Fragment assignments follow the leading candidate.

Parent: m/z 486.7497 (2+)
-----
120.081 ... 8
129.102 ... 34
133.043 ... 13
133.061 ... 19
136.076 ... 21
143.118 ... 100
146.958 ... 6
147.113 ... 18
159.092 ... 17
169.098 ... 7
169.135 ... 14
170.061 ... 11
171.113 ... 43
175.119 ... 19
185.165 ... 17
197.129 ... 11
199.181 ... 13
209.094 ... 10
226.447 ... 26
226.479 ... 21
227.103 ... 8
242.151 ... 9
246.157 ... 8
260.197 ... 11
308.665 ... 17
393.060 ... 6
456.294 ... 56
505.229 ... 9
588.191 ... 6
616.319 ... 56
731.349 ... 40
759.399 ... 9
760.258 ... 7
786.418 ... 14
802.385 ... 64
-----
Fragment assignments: 133.04: immonium C(cam); 143.12: a2; 171.11: b2; 175.12: y1; 242.15: b3; 246.16: y2; 308.67: y5++; 456.29: y4; 616.32: y5; 731.35: y6; 802.39: y7
Putative IDs:
  GLADC[Carbamidomethyl]PLAR: 0.99
Mods: carbamidomethylation on C5; Formula: C40H69N13O13S; Monoisotopic mass: 971.4859 Da; Backbone bonds with an ion: 6 of 8; Residues the ladder does not order: G1-L2, P6-L7

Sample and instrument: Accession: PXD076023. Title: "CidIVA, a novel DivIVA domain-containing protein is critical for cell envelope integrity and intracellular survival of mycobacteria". The protease here was trypsin. MS instrument: orbitrap | fragmentation: HCD.